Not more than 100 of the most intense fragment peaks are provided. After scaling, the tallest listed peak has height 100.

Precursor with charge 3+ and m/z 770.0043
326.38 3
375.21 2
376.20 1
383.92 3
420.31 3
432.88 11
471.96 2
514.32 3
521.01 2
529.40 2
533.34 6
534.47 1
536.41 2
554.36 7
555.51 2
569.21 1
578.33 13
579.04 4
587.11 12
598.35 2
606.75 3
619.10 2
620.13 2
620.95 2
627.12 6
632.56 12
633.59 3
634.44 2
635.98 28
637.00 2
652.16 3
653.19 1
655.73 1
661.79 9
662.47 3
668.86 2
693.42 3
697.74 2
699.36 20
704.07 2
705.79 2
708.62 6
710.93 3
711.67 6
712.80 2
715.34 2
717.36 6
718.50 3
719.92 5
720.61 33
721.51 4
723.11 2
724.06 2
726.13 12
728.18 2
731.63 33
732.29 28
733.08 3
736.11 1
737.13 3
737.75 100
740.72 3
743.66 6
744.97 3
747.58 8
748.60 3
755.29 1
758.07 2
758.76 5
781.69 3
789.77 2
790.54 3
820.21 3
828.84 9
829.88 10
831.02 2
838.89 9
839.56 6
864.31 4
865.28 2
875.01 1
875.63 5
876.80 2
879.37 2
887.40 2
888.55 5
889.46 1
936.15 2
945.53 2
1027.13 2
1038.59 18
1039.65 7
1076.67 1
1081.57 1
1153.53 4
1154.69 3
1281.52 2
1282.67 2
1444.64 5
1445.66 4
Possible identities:
- DGRRS[+79.9663]PDYQDYQDVITGSR	confident, 99%
PTMs: phosphorylation on S5; Error: -0.3 ppm; Bond coverage: 9 of 18; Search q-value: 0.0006; Measured neutral mass: 2306.991 Da; Residues whose order the peaks leave open: D1-S5, P6-D7, Y8-Q9, T16-R19
Interpreted peaks:
* 737.75 = prec-H3PO4³⁺
* 732.29 = b6-NH3 or b12-H3PO4²⁺
* 635.98 = b10²⁺
* 699.36 = y18-H3PO4³⁺
* 1038.59 = y9
* 578.33 = b9²⁺
* 587.11 = b10-H3PO4²⁺
* 632.56 = y6
* 726.13 = y18-H2O³⁺ or y18-NH3³⁺
* 432.88 = b7²⁺
* 829.88 = b13-H2O²⁺
* 828.84 = y14²⁺
* 838.89 = b13²⁺
* 747.58 = y7
* 1039.65 = y9+i
* 554.36 = b5-H3PO4
* 717.36 = b11²⁺
* 533.34 = y5
* 875.63 = y8
* 888.55 = b14²⁺
* 1444.64 = y12
* 1153.53 = y10
* 1445.66 = y12+i
* 864.31 = b7
* 383.92 = b7-H3PO4²⁺
* 748.60 = y7+i
* 420.31 = y4
* 1154.69 = y10+i
* 633.59 = y6+i
* 326.38 = b6-H3PO4²⁺
* 529.40 = b9-H3PO4²⁺
* 723.11 = y12²⁺
* 865.28 = b7+i
* 555.51 = b5-H3PO4+i
* 876.80 = y8+i
* 534.47 = y5+i

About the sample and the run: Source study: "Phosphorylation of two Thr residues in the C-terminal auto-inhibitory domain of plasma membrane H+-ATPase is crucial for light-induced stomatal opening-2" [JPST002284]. Sample: Arabidopsis thaliana. Recorded for this sample: material: guard cell protoplasts; extract: phosphopeptide enrichment (HAMMOC titania). The digestion used trypsin. Spectra from LTQ Orbitrap. MS2 resolution: low (0.5 m/z tolerance).